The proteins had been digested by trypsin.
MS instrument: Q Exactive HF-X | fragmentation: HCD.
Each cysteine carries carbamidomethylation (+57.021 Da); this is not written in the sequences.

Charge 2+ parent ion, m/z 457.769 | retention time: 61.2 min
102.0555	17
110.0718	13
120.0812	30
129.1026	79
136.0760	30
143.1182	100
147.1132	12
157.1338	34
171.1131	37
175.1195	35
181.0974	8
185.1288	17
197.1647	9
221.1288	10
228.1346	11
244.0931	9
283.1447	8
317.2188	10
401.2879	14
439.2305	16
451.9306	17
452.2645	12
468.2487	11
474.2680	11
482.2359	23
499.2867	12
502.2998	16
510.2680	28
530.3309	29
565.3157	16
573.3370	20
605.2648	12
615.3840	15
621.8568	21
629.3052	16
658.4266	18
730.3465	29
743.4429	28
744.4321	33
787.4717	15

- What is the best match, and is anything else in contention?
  {"GLELANGIK": "high"}

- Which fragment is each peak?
  143.12: a2; 129.10: y1-18; 171.11: b2; 744.43: y7; 102.06: Imm-E; 502.30: y5; 615.38: y6; 147.11: y1; 317.22: y3

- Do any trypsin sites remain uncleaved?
  No site was missed.